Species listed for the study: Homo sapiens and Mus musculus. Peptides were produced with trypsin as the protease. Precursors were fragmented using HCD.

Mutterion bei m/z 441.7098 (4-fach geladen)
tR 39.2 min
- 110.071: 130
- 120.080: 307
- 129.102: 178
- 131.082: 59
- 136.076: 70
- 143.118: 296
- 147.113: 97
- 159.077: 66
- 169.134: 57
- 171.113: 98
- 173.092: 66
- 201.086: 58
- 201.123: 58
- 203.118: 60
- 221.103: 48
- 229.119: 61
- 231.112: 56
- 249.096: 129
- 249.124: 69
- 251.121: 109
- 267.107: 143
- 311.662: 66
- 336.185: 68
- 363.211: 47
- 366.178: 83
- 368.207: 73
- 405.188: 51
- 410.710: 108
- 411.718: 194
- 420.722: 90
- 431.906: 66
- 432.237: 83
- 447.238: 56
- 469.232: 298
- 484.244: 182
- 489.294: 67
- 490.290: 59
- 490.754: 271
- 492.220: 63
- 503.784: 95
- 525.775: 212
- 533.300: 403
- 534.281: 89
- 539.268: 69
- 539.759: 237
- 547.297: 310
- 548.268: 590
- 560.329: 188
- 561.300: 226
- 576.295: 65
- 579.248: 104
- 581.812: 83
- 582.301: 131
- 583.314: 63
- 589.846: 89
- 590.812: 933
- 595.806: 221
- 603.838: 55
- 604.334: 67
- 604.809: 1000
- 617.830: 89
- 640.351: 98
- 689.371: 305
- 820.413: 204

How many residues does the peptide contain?
Peptide length = 15 residues.

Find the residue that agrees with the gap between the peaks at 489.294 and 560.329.
Observed 71.035, residue mass 71.037, matched to alanine (A).

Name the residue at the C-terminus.
K, that is, lysine.

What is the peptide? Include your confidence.
1) Q(deam)HVGSSAEFMEAWRK, secure, 99%

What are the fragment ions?
147.113	y1 +K
489.294	y3 +WR
560.329	y4 +A
689.371	y5 +E
820.413	y6 +M
410.710	y6^2+
484.244	y7^2+ +F
267.107	b2 +Q(deam)H
366.178	b3 +V
129.102	y1-H2O
336.185	y5-H2O^2+
539.759	y8-H2O^2+
249.096	b2-H2O
405.188	b4-H2O
492.220	b5-H2O
579.248	b6-H2O
110.071	Imm-H
120.080	Imm-F